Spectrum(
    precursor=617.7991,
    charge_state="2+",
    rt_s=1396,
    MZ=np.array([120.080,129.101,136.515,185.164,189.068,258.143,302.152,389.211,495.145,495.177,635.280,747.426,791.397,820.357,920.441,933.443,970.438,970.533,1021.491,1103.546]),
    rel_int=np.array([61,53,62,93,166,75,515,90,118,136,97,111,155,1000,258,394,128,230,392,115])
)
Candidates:
1. MGLIGQDMNQK [99%]
PTMs: none
Mass error: -0.8 ppm
Bonds covered: 6 of 10
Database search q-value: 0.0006
Species: Spironucleus salmonicida
Order taken from the database: G5-Q6, D7-M8, N9-K11
Fragment assignments: 389.211: y3, 635.280: y5, 820.357: y7, 933.443: y8, 1103.546: y10, 189.068: b2, 302.152: b3, 129.101: y1-H2O, 258.143: y2-NH3

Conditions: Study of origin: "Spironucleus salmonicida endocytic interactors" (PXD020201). In terms of species, the sample is from Spironucleus salmonicida. Conditions of this sample: extract: native anti-HA co-immunoprecipitation eluate. Digestion: trypsin. Acquisition was done on Orbitrap Fusion Lumos.